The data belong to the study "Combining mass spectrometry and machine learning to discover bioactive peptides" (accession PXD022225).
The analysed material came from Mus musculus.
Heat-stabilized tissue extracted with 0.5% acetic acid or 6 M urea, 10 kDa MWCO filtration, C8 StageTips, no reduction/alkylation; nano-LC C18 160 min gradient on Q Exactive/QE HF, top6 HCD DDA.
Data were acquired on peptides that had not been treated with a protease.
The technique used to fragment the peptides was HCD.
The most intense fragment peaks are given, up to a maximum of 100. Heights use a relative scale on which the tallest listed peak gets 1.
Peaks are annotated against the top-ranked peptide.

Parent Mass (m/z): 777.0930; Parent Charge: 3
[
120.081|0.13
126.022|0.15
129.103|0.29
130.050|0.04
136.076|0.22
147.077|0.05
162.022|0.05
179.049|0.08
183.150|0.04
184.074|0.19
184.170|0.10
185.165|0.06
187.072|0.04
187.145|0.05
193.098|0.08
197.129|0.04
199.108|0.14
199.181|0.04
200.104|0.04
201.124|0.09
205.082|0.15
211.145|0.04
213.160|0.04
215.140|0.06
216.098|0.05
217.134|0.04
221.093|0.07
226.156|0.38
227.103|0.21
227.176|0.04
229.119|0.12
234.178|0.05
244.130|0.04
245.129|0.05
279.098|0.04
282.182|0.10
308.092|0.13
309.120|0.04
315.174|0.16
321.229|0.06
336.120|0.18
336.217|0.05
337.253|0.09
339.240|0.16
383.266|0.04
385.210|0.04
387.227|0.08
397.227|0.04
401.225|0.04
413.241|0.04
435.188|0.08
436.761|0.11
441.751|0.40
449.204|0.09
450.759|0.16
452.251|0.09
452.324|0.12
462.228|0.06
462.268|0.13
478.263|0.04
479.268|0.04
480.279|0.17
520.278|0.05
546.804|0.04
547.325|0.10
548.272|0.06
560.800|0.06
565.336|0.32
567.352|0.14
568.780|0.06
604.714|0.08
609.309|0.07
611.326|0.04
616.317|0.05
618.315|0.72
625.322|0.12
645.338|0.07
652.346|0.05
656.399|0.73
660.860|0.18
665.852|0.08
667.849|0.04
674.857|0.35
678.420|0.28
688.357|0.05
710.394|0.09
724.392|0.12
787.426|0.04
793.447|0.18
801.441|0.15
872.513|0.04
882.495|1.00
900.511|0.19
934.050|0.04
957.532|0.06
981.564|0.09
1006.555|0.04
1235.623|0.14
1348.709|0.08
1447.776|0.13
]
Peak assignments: y2 +DA 205.08, y6 656.40, y8 +PE 882.50, y8++ 441.75, y9 +V 981.56, b6 688.36, b7 +L 801.44, b7++ 401.23, b8 +V 900.51, b8++ 450.76, b9 +G 957.53, b9++ 479.27, b10++ +Y 560.80, b11 +D 1235.62, b11++ 618.32, b12 +L 1348.71, b12++ 674.86, b13 +V 1447.78, b13++ 724.39, b18++ 1006.56, y2-H2O 187.07, y4-H2O 413.24, b11-H2O++ 609.31, b12-H2O++ 665.85, a8 872.51, int LV-CO 185.17, int TL-CO 187.15, int GY-CO 193.10, int VP 197.13, int PE-CO 199.11, int II-CO 199.18, int DL-CO 201.12, int LV 213.16, int TL 215.14, int NT 216.10, int GY 221.09, int PK 226.16, int PE 227.10, int II 227.18, int DL 229.12, int YD 279.10, int GYD 336.12, int PKI 339.24, int VGYD 435.19, int GYDL 449.20, int PEPK 452.25, int PKII 452.32, int PEPKI 565.34, int PKIID 567.35, int PEPKII 678.42, imm(Y) 136.08
Candidates:
* RKGMNTLVGYDLVPEPKIIDA, secure, 99%
Precursor error: +2.6 ppm
Share of listed intensity explained: 67%
Backbone bonds with an ion: 11 of 20
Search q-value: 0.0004
Protein match: Cytochrome c oxidase subunit 5A, mitochondrial (Cox5a, P12787)
Position in protein: 67-87
Organism: Mus musculus